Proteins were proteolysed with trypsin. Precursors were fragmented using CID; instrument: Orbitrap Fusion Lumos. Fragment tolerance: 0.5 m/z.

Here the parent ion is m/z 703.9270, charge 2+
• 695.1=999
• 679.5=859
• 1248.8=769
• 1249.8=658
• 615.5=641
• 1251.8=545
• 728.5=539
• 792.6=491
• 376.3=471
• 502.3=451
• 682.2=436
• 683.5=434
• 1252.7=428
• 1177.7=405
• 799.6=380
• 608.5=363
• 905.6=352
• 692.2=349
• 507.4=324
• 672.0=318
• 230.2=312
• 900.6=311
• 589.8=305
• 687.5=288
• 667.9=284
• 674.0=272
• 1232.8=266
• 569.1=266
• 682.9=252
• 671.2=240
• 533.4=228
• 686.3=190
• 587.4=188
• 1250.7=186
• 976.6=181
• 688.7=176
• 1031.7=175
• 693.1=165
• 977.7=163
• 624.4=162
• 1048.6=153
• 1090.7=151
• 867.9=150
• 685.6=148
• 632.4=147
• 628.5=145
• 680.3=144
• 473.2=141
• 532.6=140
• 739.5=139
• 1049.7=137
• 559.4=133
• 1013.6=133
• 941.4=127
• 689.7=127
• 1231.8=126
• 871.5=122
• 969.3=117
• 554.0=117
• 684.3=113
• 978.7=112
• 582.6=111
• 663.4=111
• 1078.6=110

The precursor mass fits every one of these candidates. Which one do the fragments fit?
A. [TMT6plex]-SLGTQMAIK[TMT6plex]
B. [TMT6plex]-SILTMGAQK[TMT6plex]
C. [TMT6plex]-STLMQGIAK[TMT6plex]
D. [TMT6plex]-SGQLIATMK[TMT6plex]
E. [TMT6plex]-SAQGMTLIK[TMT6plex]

D, namely [TMT6plex]-SGQLIATMK[TMT6plex].

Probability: 0.99
Peak labels:
mz,ion
376.3,y1
502.3,b3
507.4,y2
587.4,a4
608.5,y3
615.5,b4
679.5,y4
695.1,precursor-H2O++
728.5,b5
792.6,y5
799.6,b6
900.6,b7
905.6,y6
1013.6,b8-H2O
1031.7,b8
1090.7,y8